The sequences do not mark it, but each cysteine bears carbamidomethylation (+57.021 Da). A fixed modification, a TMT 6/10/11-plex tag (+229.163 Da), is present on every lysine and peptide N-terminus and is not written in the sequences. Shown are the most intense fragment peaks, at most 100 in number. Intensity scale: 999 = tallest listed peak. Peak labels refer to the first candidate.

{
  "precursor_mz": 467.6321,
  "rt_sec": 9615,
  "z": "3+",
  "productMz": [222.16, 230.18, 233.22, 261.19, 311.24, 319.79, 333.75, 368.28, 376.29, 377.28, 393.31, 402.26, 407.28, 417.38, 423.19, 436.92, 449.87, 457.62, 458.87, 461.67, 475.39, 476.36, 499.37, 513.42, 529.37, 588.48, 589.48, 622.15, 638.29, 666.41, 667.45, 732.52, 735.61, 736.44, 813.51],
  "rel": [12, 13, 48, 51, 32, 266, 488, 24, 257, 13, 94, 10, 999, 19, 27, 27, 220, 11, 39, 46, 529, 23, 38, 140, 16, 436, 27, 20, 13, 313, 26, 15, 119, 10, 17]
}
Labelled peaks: b3^2 at 333.75; y4^2 at 368.28; y1 at 376.29; y1 M+1 at 377.28; b4^2 at 407.28; y5^2 at 436.92; prec-H2O^3 at 461.67; y2 at 475.39; y2 M+1 at 476.36; b6^2 at 513.42; b2 at 529.37; y3 at 588.48; y3 M+1 at 589.48; b3 at 666.41; b3 M+1 at 667.45; y4 at 735.61; y4 M+1 at 736.44; b4 at 813.51
Sequence: LWHFLVK [99%]
Modifications: only the fixed ones
Formula: C65[13C]8H111N13[15N]2O12
Precursor error: -0.1 ppm
Bonds covered: 5 of 6
Protein: DmX-like protein 2 (DMXL2, Q8TDJ6)
Position in protein: 2614-2620
Measured neutral mass: 1399.874 Da
Residues whose order the peaks leave open: L1-W2

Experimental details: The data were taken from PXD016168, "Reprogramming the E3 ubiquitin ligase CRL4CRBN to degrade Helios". Origin (species): Homo sapiens. Conditions of this sample: run type: fraction series; strain: Jurkat; material: cells; health: T-cell acute lymphoblastic leukemia cell line; time: 4 hours; tmt channels: vehicle (DMSO) x3, ALV1 1 µM, ALV2 1 µM; fraction: 10. Proteins were subjected to digestion with trypsin. Note that the data were acquired on Orbitrap Fusion Lumos with CID fragmentation. The fragment scans are low resolution (about ±0.5 m/z).